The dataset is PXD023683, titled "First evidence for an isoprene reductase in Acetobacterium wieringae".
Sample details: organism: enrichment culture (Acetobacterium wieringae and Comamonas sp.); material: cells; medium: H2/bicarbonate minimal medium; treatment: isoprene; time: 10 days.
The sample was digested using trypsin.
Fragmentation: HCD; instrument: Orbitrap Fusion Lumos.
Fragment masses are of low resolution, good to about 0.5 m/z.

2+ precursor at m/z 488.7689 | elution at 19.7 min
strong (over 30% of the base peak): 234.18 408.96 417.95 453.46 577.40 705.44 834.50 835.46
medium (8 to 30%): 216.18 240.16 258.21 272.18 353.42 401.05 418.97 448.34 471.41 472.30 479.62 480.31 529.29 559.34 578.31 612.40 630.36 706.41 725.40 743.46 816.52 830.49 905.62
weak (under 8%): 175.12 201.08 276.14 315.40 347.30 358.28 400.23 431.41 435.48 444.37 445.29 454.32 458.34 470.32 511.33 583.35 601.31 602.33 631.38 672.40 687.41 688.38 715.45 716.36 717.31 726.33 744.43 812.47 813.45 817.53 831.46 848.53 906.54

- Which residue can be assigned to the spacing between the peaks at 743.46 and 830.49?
  The two peaks differ by 87.03; this matches serine (S), residue mass 87.03.

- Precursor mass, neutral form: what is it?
  First m/z − 1.00728, then × 2: 975.523 Da.

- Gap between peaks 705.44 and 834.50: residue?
  The step is 129.06; glutamate (E) has residue mass 129.04 and matches it.

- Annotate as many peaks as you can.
  453.46: y8^2, 834.50: y7, 408.96: y7-18^2, 705.44: y6, 234.18: y2, 577.40: y5, 835.46: y7+i, 417.95: y7^2, 479.62: precursor-18^2, 706.41: y6+i, 630.36: b6, 743.46: b7, 448.34: y4, 816.52: y7-18, 725.40: b7-18, 529.29: b5, 216.18: y2-18, 578.31: y5+i, 353.42: y6^2, 559.34: y5-18, 905.62: y8, 612.40: b6-18, 830.49: b8, 272.18: b3, 347.30: y3, 511.33: b5-18, 906.54: y8+i, 715.45: a7, 812.47: b8-18, 631.38: b6+i, 744.43: b7+i, 688.38: y6-17, 400.23: b4, 831.46: b8+i, 687.41: y6-18

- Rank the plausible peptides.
  1. AAEKETISK: 99%

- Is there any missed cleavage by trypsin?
  Cleavage was missed after K4, for a total of 1.

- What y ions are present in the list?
  y2, y3, y4, y5, y6, y7 and y8.

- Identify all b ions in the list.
  b3, b4, b5, b6, b7 and b8.